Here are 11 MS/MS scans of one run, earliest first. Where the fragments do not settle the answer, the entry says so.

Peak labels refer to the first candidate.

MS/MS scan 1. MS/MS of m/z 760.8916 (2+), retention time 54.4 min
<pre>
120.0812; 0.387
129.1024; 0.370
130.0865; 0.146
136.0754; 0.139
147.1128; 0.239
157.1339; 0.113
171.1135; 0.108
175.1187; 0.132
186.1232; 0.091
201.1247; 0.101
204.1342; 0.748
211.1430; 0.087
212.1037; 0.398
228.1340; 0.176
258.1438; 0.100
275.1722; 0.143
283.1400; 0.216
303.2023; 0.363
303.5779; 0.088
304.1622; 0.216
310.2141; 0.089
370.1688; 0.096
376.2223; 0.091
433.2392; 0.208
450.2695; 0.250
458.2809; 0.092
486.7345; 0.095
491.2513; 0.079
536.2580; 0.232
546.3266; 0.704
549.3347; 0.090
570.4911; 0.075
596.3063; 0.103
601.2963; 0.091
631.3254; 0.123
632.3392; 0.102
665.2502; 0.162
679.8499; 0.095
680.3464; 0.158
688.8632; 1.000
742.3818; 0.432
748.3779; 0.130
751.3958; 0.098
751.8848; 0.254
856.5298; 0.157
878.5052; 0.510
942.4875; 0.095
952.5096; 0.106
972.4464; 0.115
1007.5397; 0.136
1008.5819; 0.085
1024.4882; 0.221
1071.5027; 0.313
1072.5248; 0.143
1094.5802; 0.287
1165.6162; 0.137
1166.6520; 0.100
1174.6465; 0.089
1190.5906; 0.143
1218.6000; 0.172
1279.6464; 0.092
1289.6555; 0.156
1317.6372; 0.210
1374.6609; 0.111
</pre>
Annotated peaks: 147.11 y1+ | 204.13 y2+ | 303.20 y3+ | 450.27 y4+ | 549.33 y5+ | 856.53 y8+ | 1007.54 y9+ | 1094.58 y10+ | 1165.62 y11+ | 1279.65 y12+ | 688.86 y13++ | 665.25 b7+ | 972.45 b10+ | 1071.50 b11+ | 1218.60 b12+ | 1317.64 b13+ | 1374.66 b14+ | 129.10 y1-H2O+ | 130.09 y1-NH3+ | 186.12 y2-H2O+ | 433.24 y4-NH3+ | 631.33 y12-H2O++ | 679.85 y13-H2O++ | 680.35 y13-NH3++ | 751.88 p-H2O++ | 211.14 internal PL | 212.10 internal PN | 283.14 internal PNA | 304.16 internal FVG | 310.21 internal PLV | 370.17 internal SPNA | 120.08 imm F
First choice: GSPNASEPPLVFVGK and a sodium ion in place of a proton (+21.982 Da), position not fixed by the fragments
Chance of being right: 90%

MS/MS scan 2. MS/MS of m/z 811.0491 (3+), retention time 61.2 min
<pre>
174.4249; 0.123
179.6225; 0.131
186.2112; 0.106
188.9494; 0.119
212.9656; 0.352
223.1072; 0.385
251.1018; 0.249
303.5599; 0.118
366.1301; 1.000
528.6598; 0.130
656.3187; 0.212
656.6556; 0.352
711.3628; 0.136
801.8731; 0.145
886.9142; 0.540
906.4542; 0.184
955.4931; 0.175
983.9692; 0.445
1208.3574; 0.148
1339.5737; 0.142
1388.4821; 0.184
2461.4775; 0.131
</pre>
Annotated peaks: 711.36 y6+ | 955.49 y8+ | 886.91 y15++ | 983.97 y17++ | 251.10 b2+ | 366.13 b3+ | 1339.57 b12+ | 223.11 a2+
First choice: SYDVPPPPME[Methyl]PDHPFYSNISK
Chance of being right: 30%

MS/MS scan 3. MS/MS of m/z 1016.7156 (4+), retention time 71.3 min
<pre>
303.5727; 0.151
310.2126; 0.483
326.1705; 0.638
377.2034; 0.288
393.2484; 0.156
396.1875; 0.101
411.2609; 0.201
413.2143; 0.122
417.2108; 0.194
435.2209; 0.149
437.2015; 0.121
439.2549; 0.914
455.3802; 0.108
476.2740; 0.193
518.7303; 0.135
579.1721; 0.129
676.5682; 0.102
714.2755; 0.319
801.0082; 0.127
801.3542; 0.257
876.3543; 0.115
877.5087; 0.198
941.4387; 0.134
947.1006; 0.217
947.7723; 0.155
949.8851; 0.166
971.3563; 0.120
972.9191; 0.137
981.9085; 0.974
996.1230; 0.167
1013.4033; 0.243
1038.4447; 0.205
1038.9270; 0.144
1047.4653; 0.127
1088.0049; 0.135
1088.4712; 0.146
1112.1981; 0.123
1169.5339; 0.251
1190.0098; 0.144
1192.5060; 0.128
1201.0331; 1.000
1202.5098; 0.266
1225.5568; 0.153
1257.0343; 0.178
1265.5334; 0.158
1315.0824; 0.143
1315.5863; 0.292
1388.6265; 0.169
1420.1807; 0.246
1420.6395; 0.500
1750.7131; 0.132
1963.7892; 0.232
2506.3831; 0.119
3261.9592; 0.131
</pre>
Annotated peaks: 377.20 y3+ | 476.27 y4+ | 941.44 y7+ | 1750.71 y14+ | 981.91 y16++ | 1038.44 y17++ | 1201.03 y20++ | 801.01 y20+++ | 1265.53 y21++ | 1315.08 y22++ | 947.10 y24+++ | 435.22 b4+ | 714.28 b6+ | 1013.40 b9+ | 1225.56 b11+ | 1192.51 y20-NH3++ | 1257.03 y21-NH3++ | 417.21 b4-H2O+ | 1420.64 b26-NH3++ | 310.21 internal LVP | 326.17 internal VEP | 413.21 internal QNGL | 439.25 internal PIVE | 1315.59 y22++ iso1
First choice: YASIC[Trioxidation]QQNGLVPIVEPEVIPDGSHDM[Oxidation]EHC[Propionamide]QYVTEK
Chance of being right: 35%

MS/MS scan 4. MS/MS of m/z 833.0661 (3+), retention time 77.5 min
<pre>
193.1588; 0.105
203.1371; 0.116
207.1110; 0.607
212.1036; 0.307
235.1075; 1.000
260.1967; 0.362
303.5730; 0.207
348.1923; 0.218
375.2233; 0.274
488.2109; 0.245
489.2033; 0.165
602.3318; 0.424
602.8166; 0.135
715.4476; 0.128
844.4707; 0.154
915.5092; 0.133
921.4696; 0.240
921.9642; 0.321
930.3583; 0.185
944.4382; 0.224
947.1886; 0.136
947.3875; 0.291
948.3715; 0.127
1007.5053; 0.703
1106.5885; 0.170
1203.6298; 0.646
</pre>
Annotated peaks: 260.20 y2+ | 375.22 y3+ | 844.47 y7+ | 1007.51 y8+ | 1106.59 y9+ | 1203.63 y10+ | 235.11 b2+ | 348.19 b3+ | 207.11 a2+ | 212.10 internal PN | 488.21 internal PNFE | 489.20 internal PVM[Dioxidation]E
First choice: AYIPNFESGSNNPVM[Dioxidation]EINLDLK
Chance of being right: 40%

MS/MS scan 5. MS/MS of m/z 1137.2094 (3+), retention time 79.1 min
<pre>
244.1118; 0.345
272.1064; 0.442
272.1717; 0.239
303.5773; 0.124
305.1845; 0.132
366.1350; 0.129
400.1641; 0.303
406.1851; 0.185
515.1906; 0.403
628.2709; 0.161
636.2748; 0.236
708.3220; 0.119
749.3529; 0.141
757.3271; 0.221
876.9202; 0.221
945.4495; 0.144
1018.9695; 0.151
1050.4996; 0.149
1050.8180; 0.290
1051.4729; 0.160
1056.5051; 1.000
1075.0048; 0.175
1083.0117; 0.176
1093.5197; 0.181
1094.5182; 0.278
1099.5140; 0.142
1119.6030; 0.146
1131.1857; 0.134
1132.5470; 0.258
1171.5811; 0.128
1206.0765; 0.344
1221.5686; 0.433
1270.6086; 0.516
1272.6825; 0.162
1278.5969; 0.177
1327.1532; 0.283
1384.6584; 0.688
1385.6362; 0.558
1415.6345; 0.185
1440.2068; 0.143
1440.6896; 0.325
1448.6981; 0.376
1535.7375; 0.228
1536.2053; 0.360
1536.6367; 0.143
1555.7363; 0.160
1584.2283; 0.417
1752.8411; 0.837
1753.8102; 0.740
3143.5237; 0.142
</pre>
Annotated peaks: 406.19 y3+ | 636.27 y5+ | 749.35 y6+ | 1093.52 y9+ | 1221.57 y11+ | 1384.66 y12+ | 1752.84 y16+ | 876.92 y16++ | 945.45 y17++ | 1018.97 y18++ | 1083.01 y19++ | 1132.55 y20++ | 1206.08 y21++ | 1270.61 y22++ | 1327.15 y23++ | 1448.70 y25++ | 1535.74 y26++ | 1584.23 y27++ | 1753.81 b15+ | 1094.52 b19++ | 1440.21 y25-NH3++ | 1131.19 p-NH3+++ | 244.11 internal PC[Propionamide]-CO | 272.11 internal PC[Propionamide] | 400.16 internal PC[Propionamide]Q | 515.19 internal PC[Propionamide]QD | 628.27 internal PC[Propionamide]QDL
First choice: AGLPC[Propionamide]QDLEFVQFHPTGIYGAGC[Propionamide]LITEGC[Propionamide]R isolated at M+1
Chance of being right: 98%
Modified residues: propionamide on C5, propionamide on C23 and propionamide on C29
Chemical formula: C150H230N40O45S3
Theoretical neutral mass: 3407.6101 Da

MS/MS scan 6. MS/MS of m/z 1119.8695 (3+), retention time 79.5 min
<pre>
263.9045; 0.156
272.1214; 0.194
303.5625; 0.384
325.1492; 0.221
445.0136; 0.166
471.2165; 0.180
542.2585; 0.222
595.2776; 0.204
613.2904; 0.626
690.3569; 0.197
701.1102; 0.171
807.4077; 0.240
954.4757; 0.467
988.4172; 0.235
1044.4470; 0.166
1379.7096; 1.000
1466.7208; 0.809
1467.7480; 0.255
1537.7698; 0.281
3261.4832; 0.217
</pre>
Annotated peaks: 807.41 y7+ | 954.48 y8+ | 1379.71 y12+ | 690.36 y12++ | 1466.72 y13+ | 1537.77 y14+ | 272.12 b3+ | 542.26 b6+ | 613.29 b7+ | 325.15 b4-H2O+ | 595.28 b7-H2O+
First choice: EAAAAQAPAAGPGQM[Oxidation]SFTFASPTQVFFNSANVR
Chance of being right: 60%
Not ruled out: EAAAAQAPAAGP[Oxidation]GQMSFTFASPTQVFFNSANVR, probability 25%

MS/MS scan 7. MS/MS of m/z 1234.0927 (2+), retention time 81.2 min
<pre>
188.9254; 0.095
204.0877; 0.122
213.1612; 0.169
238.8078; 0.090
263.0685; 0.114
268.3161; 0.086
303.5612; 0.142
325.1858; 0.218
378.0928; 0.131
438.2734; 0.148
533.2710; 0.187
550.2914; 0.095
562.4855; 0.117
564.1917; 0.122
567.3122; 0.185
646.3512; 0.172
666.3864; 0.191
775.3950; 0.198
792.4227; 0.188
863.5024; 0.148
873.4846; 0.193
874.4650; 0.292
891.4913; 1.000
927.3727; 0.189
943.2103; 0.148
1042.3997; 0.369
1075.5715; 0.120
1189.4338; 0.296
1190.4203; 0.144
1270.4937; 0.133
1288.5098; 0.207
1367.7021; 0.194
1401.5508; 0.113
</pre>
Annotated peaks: 550.29 b6+ | 792.42 b8+ | 891.49 b9+ | 1075.57 b11+ | 1367.70 b13+ | 533.27 b6-NH3+ | 646.35 b7-NH3+ | 775.40 b8-NH3+ | 873.48 b9-H2O+ | 874.47 b9-NH3+ | 213.16 internal VI | 263.07 internal DM[Oxidation] | 325.19 internal PLN | 378.09 internal DDM[Oxidation] | 567.31 internal PLNLE
First choice: GPAPLNLEVPSYEFTSDDM[Oxidation]VIVG isolated at M+1
Chance of being right: 60%

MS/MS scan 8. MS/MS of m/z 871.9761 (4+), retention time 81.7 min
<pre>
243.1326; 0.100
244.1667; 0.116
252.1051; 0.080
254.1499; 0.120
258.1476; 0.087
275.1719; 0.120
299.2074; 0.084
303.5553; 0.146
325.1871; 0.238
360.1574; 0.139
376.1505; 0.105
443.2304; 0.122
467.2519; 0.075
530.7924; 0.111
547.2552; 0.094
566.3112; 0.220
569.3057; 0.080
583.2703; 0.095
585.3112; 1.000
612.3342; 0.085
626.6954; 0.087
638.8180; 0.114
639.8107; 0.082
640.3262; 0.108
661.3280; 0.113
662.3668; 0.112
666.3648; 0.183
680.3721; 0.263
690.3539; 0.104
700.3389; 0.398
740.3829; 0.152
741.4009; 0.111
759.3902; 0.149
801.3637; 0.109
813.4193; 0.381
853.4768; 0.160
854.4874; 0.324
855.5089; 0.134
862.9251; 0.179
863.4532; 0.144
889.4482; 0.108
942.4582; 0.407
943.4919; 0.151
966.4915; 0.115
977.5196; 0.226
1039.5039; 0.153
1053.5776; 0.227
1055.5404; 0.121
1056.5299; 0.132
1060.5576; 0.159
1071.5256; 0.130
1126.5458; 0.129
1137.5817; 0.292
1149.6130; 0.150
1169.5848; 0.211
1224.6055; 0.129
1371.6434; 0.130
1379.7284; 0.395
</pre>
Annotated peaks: 585.31 y5+ | 700.34 y6+ | 813.42 y7+ | 942.46 y8+ | 1055.54 y9+ | 1169.58 y10+ | 1379.73 y12+ | 690.35 y12++ | 680.37 b9+ | 1149.61 b14+ | 662.37 b9-H2O+ | 1060.56 b13-H2O+ | 325.19 internal PLN
First choice: VGGIGGPAAPSITAVTVNQSLLTPLNLEIDPNAQR isolated at M+1
Chance of being right: 85%
Not ruled out: VGGIGGPAAPSITAVTVN[Deamidated]QSLLTPLNLEIDPNAQR, probability 5%
Modified residues: none
Chemical formula: C152H255N43O50
Theoretical neutral mass: 3482.8733 Da

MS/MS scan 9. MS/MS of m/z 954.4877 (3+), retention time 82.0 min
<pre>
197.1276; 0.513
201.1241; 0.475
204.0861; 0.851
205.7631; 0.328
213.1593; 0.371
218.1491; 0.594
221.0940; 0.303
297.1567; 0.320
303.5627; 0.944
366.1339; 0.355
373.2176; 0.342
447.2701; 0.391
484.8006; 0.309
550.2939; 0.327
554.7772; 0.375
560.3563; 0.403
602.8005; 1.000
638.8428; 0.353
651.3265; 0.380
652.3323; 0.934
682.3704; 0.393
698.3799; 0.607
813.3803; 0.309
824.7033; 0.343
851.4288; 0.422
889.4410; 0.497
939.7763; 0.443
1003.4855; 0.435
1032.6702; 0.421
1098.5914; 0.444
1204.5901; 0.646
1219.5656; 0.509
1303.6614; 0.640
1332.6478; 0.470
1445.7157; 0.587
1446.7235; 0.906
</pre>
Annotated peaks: 218.15 y2+ | 889.44 y7+ | 1003.49 y8+ | 1445.72 y12+ | 851.43 y22+++ | 197.13 b2+ | 447.27 b4+ | 560.36 b5+ | 1204.59 b11+ | 602.80 b11++ | 1303.66 b12+ | 652.33 b12++ | 201.12 y2-NH3+ | 1446.72 y12+ iso1
First choice: PVIHIDQTGENVLVETLNHELYEAK
Chance of being right: 90%
Modified residues: none
Chemical formula: C127H201N33O42
Theoretical neutral mass: 2860.4607 Da

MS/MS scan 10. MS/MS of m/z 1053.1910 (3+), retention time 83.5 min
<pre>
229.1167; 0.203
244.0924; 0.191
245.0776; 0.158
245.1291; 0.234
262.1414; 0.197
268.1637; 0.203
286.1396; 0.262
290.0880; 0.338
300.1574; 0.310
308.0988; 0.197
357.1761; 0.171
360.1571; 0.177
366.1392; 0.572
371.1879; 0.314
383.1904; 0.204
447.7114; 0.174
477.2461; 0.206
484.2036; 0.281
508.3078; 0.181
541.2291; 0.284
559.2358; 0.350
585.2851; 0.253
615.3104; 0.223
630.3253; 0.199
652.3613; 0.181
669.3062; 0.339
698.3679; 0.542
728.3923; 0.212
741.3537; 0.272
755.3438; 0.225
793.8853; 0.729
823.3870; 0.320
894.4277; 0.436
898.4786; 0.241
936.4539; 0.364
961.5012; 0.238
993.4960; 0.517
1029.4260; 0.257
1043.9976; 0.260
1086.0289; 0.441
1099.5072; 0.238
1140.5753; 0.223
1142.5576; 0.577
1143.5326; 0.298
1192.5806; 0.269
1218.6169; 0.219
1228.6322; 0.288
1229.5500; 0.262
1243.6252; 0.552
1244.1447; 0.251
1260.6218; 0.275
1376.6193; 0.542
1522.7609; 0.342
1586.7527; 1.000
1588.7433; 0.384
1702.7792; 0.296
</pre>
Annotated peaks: 262.14 y2+ | 823.39 y7+ | 936.45 y8+ | 1586.75 y14+ | 793.89 y14++ | 1086.03 y20++ | 1142.56 y21++ | 559.24 b6+ | 1140.58 y10-CH4SO+ | 1522.76 y14-CH4SO+ | 484.20 b5-H2O+ | 541.23 b6-H2O+ | 755.34 b8-H2O+ | 244.09 internal DAG | 268.16 internal PGL | 286.14 internal GLD | 300.16 internal IGE | 357.18 internal DAGI | 383.19 internal GLDP
First choice: SVEDAGITVIGELGLDPGLDHMLAM[Oxidation]ETIDK isolated at M+2
Chance of being right: 60%

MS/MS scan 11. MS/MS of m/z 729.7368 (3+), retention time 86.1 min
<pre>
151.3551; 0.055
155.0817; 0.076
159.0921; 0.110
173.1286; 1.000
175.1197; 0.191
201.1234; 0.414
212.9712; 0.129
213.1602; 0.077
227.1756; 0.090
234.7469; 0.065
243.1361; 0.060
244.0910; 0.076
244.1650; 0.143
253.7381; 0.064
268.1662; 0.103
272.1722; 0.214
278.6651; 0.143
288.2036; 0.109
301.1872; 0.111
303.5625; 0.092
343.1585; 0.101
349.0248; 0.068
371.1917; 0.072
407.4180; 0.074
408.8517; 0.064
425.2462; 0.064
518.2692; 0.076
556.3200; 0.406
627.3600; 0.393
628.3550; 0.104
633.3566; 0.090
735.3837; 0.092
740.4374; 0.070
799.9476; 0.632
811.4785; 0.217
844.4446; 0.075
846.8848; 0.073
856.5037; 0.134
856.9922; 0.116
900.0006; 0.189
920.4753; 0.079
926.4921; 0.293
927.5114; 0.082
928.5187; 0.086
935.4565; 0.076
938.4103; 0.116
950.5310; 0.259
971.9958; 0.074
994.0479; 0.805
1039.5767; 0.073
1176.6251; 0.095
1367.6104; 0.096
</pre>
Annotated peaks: 175.12 y1+ | 556.32 y5+ | 278.67 y5++ | 627.36 y6+ | 740.44 y7+ | 811.48 y8+ | 926.49 y9+ | 1039.58 y10+ | 799.95 y15++ | 856.50 y16++ | 900.00 y17++ | 950.53 y18++ | 994.05 y19++ | 201.12 b2+ | 371.19 b4-H2O+ | 173.13 a2+ | 213.16 internal VL | 227.18 internal LI
First choice: SISTSLPVLDLIDAIAPNAVR with a sodium ion in place of a proton (+21.982 Da) (unlocalised)
Chance of being right: 90%

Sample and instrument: Sample species: Bos taurus. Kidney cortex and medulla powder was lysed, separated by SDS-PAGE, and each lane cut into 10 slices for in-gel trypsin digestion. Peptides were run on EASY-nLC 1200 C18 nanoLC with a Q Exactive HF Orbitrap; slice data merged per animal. Sample conditions: strain: German Holstein; material: kidney cortex and medulla; medium: total mixed ration, 15% crude protein. The protease here was trypsin. Which instrument? Q Exactive HF.